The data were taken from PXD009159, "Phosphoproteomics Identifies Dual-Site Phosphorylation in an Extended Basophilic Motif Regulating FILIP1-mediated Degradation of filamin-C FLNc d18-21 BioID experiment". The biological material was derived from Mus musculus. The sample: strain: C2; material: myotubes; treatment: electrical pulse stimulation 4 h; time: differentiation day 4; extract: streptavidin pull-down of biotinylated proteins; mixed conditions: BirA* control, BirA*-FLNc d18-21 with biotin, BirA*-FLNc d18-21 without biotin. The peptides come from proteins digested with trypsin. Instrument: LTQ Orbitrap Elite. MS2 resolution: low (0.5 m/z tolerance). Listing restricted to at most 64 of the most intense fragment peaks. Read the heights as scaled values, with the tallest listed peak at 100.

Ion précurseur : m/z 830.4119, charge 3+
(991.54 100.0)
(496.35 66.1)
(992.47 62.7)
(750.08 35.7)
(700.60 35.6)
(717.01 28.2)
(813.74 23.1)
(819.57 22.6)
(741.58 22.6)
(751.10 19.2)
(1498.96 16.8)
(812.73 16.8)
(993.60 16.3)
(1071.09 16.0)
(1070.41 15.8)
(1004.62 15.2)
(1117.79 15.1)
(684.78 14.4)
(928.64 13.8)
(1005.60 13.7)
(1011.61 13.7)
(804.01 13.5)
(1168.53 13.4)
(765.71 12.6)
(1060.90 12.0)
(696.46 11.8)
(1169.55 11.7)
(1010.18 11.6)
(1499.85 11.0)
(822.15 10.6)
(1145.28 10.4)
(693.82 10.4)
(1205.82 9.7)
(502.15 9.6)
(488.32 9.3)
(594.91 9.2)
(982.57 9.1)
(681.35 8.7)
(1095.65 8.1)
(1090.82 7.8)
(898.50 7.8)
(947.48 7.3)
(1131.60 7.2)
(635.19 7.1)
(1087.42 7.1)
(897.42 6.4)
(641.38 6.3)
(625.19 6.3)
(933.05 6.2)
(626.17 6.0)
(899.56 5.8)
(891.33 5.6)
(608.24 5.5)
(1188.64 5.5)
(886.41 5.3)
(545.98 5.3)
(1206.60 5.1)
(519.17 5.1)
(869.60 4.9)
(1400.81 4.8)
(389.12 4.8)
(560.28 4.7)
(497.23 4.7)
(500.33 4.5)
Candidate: EVTK[Label:13C(6)15N(2)]ETAMLSWDVPENDGGAPVK[Label:13C(6)15N(2)] [0.99]
Molecular formula: C95[13C]12H169N23[15N]4O38S
Monoisotopic mass: 2488.2127 Da
Intensity explained: 48%
Bond coverage: 9 of 22
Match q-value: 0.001
Protein match: Titin (Ttn, A2ASS6)
Observed mass: 2488.214 Da
Peak assignments: 765.71 -> y8 | 991.54 -> y10 | 496.35 -> y10 2+ | 1090.82 -> y11 | 545.98 -> y11 2+ | 1205.82 -> y12 | 897.42 -> y17 2+ | 898.50 -> b8 | 1011.61 -> b9 | 700.60 -> b12 2+ | 1498.96 -> b13 | 750.08 -> b13 2+ | 1070.41 -> b20 2+ | 1168.53 -> b22 2+ | 1188.64 -> y12-NH3 | 696.46 -> b6 or y13 2+ | 899.56 -> b8 isotope | 992.47 -> y10 isotope | 1499.85 -> b13 isotope